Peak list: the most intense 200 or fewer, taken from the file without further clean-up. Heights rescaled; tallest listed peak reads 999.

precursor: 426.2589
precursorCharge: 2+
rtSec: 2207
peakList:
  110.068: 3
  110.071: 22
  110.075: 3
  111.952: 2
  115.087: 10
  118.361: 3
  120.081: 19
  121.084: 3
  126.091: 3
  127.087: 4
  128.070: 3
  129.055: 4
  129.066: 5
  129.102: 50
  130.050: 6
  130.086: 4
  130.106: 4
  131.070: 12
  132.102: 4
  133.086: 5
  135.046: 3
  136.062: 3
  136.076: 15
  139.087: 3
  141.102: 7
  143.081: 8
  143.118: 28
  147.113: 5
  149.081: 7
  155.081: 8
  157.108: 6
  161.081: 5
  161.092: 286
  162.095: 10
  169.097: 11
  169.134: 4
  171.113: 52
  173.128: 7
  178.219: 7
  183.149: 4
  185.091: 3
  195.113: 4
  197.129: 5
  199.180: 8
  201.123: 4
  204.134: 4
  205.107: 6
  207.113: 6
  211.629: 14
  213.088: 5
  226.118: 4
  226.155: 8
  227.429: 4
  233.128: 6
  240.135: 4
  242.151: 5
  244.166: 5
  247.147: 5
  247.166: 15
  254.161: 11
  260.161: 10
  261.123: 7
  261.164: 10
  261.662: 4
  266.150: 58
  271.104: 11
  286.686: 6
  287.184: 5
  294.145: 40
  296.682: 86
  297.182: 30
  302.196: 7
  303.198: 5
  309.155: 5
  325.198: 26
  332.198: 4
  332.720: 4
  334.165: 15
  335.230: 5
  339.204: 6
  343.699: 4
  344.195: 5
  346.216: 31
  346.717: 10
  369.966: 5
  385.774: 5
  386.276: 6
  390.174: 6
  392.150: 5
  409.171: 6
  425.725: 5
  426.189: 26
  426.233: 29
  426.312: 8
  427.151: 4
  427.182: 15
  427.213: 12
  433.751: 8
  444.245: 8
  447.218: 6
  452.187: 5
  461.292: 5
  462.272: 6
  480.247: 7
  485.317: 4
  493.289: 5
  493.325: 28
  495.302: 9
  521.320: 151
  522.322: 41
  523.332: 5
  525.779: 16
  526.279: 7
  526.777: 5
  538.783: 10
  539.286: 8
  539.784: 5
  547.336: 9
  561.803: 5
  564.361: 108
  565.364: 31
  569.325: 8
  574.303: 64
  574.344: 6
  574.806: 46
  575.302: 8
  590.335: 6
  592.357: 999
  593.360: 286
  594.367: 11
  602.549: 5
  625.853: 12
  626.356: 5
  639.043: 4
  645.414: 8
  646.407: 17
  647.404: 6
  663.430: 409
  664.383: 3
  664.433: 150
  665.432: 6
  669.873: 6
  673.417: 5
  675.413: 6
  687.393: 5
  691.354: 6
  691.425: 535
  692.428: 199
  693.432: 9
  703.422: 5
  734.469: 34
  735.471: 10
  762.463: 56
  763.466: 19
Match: RPAPVAVAA
Confidence: very high
Molecular formula: C38H66N12O10; Monoisotopic mass: 850.5025 Da; Backbone bonds with an ion: 7 of 8; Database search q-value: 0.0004; From protein: Zinc finger RNA-binding protein (ZFR, Q96KR1); Residues: 91-99; Taxon: Homo sapiens; Residues the ladder does not order: R1-P2
Peak assignments:
141.102  int(PA-CO)
143.081  y2-H2O
143.118  int(VA-CO)
161.092  y2
162.095  y2+i
169.097  int(PA)
169.134  int(PV-CO)
171.113  int(VA)
197.129  int(PV)
211.629  b4^2
242.151  y3-H2O
254.161  b2
260.161  y3
266.150  int(PAP)
296.682  b6^2
297.182  b6^2+i
325.198  b3
339.204  int(APVA)
346.216  b7^2
346.717  b7^2+i
493.325  a5
521.320  b5
522.322  b5+i
564.361  a6
565.364  a6+i
574.344  b6-H2O
592.357  b6
593.360  b6+i
594.367  b6+2i
663.430  a7
664.433  a7+i
665.432  a7+2i
673.417  b7-H2O
691.425  b7
692.428  b7+i
693.432  b7+2i
734.469  a8
735.471  a8+i
762.463  b8
763.466  b8+i

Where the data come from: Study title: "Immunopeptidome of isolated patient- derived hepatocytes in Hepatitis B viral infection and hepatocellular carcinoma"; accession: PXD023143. The sample derives from Homo sapiens. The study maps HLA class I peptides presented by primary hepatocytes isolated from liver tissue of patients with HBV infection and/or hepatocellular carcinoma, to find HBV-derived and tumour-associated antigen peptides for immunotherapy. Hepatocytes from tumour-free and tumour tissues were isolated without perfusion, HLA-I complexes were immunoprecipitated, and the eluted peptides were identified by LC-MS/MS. Recorded for this sample: extract: HLA-I bound peptides (immunoprecipitation). Measurement was carried out with no protease digestion. Spectra were recorded on Orbitrap Fusion Lumos using HCD fragmentation.